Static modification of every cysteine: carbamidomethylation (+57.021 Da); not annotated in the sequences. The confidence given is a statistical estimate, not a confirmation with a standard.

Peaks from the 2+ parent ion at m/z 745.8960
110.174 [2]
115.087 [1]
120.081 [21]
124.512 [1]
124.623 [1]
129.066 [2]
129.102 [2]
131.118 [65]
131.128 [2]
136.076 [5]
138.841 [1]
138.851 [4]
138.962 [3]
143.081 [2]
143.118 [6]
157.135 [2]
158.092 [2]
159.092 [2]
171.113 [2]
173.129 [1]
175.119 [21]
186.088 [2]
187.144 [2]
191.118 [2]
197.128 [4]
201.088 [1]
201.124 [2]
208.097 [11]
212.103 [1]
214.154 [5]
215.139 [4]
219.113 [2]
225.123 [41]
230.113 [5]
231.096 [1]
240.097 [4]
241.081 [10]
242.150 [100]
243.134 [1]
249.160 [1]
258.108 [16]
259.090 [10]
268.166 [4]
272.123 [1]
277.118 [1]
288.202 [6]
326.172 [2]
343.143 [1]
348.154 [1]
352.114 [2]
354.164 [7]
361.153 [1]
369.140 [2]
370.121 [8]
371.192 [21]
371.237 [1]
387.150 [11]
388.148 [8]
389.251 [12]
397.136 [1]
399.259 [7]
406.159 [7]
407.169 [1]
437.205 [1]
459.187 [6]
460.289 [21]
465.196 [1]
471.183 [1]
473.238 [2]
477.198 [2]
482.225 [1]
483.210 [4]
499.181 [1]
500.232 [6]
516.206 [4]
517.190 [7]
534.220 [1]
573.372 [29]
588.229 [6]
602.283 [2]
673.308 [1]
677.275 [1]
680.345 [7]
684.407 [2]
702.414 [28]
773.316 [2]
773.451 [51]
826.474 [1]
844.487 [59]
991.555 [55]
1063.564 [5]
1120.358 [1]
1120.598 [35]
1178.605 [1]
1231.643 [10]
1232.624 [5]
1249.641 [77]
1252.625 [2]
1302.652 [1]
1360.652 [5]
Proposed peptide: LQEEFAAELATLR
How sure: 0.99
Modified residues: none
Molecular formula: C66H107N17O22
Monoisotopic mass: 1489.7777 Da
Precursor mass error: -0.1 ppm
Share of listed intensity explained: 78%
Bond coverage: 11 of 12
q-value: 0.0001
Observed mass: 1489.777 Da
What each peak is: 175.119 (y1) | 288.202 (y2) | 389.251 (y3) | 460.289 (y4) | 573.372 (y5) | 702.414 (y6) | 773.451 (y7) | 844.487 (y8) | 991.555 (y9) | 1120.598 (y10) | 1249.641 (y11) | 242.150 (b2) | 371.192 (b3) | 500.232 (b4) | 158.092 (y1-NH3) | 371.237 (y3-H2O) | 684.407 (y6-H2O) | 826.474 (y8-H2O) | 1232.624 (y11-NH3) | 680.345 (y12-H2O²⁺) | 225.123 (b2-NH3) | 354.164 (b3-NH3) | 482.225 (b4-H2O) | 483.210 (b4-NH3) | 214.154 (a2) | 115.087 (internal AA-CO) | 143.081 (internal AA) | 187.144 (internal TL-CO) | 191.118 (internal FA-CO) | 197.128 (internal TL-H2O) | 201.088 (internal AE) | 215.139 (internal TL) | 219.113 (internal FA) | 230.113 (internal QE-CO) | 231.096 (internal EE-CO) | 240.097 (internal QE-H2O) | 241.081 (internal EE-H2O) | 243.134 (internal EL) | 258.108 (internal QE) | 259.090 (internal EE) | 272.123 (internal AAE) | 277.118 (internal EF) | 348.154 (internal EFA) | 369.140 (internal QEE-H2O) | 387.150 (internal QEE) | 388.148 (internal EEF-H2O) | 399.259 (internal LATL) | 406.159 (internal EEF) | 477.198 (internal EEFA) | 534.220 (internal QEEF) | 120.081 (immonium F)

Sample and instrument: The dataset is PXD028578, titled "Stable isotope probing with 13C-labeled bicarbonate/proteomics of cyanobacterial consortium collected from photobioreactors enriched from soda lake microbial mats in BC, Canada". Recorded for this sample: organism: cyanobacterial consortium (Candidatus Phormidium alkaliphilum with heterotrophic bacteria); material: cell pellet; treatment: 13C-bicarbonate (2% 13C); setting: stirred photobioreactor, 16:8 h light:dark. enzyme=trypsin. MS instrument: Q Exactive | fragmentation: HCD.